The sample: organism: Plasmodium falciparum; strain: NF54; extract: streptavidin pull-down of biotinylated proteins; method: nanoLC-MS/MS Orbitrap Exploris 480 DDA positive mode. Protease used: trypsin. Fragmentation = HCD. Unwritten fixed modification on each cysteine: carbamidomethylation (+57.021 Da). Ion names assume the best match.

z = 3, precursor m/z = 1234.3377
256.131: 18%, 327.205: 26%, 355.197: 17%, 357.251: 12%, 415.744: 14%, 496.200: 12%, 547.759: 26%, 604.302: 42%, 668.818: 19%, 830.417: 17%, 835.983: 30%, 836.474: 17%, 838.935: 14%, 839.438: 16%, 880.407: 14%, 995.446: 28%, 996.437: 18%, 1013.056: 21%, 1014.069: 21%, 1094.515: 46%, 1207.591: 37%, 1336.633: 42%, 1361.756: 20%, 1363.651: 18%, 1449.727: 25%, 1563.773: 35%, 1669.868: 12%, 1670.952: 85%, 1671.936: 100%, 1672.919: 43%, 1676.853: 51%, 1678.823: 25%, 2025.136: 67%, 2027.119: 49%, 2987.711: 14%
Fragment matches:
1670.952: y(14)
2025.136: y(18)
1676.853: b(15)
1094.515: b(10)
604.302: b(11)(2+)
1336.633: b(12)
1207.591: b(11)
1563.773: b(14)
835.983: y(14)(2+)
995.446: b(9)
547.759: b(10)(2+)
1449.727: b(13)
1013.056: y(18)(2+)
1361.756: y(11)
668.818: b(12)(2+)
256.131: int. PTG
355.197: int. PTGV
830.417: b(15)-17(2+)
839.438: b(15)(2+) M+1
880.407: b(8)
838.935: b(15)(2+)
357.251: y(3)
Shortlist:
1) HLDNLSEADVLELNIPTGVPLVYELDENLKPIK (strong, 90%)
Elemental formula: C167H270N40O54; Calculated monoisotopic mass: 3699.9611 Da; Precursor mass error: +8.1 ppm; Explained intensity: 65%; Cleavages seen: 11 of 32; Precursor neutral mass: 3699.991 Da; Order not fixed by the main ion series: H1-A8, P16-V19, P20-V22, Y23-K30, P31-K33